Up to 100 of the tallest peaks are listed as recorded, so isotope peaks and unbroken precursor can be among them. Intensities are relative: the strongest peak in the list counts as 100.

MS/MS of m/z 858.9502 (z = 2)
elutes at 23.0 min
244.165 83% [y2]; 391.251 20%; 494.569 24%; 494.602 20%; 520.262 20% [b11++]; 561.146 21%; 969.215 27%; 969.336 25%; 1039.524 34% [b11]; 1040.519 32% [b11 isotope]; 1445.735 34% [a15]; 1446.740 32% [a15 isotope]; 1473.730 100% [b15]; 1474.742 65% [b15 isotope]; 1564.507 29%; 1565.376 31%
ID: RTAAPTPAASDFSSLPK
P(correct): 60%
Not ruled out: none found

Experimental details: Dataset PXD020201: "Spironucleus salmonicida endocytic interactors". The sample was taken from Spironucleus salmonicida. Sample details: extract: native anti-HA co-immunoprecipitation eluate. Digestion: trypsin. The experiment used Orbitrap Fusion Lumos as its mass spectrometer.